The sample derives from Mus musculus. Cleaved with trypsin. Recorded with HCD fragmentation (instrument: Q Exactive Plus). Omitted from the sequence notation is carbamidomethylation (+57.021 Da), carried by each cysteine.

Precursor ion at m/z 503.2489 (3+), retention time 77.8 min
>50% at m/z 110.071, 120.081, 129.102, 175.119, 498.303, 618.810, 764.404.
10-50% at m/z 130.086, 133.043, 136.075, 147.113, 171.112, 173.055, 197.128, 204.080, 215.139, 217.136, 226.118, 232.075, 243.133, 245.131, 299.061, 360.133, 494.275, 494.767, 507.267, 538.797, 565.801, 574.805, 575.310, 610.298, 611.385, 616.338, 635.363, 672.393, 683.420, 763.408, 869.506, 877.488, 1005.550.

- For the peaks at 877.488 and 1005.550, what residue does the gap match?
  The separation is 128.062, consistent with glutamine (Q) at residue mass 128.059.

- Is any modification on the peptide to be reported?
  The answer is no.

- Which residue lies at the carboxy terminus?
  R (arginine).

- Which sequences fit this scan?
  DGVCAQIEKNFAR
Assignment confidence: 0.99

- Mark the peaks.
  immonium F = 120.081; immonium C(cam) = 133.043; b2 = 173.055; y1 = 175.119; int(CAQ) = 360.133; y8-H2O²⁺ = 494.275; y8-NH3²⁺ = 494.767; y4 = 507.267; y9²⁺ = 538.797; y10-NH3²⁺ = 610.298; y10²⁺ = 618.810; y5 = 635.363; y6 = 764.404; y7 = 877.488; y8 = 1005.550

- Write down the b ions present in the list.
  b2.